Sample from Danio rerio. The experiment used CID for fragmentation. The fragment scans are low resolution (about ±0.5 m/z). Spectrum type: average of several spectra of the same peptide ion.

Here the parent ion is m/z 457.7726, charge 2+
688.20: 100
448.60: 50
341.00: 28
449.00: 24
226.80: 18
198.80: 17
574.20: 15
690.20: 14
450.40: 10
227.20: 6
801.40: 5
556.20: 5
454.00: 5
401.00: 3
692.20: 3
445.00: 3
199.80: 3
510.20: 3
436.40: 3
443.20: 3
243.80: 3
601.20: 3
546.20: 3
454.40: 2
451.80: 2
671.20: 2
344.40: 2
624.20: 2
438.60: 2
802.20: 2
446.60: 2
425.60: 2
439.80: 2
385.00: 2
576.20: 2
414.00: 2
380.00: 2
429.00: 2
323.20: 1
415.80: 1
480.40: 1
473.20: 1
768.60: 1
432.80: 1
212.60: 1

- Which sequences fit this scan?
  IISM[+15.9949]LPPK (confident)

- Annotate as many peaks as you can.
  198.80,a2
226.80,b2 or y2-NH3
341.00,y3
401.00,y7^2
443.20,b4-H2O
448.60,parent-H2O^2
546.20,a5
556.20,b5-H2O
574.20,b5
601.20,y5
688.20,y6
801.40,y7

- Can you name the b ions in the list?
  b5.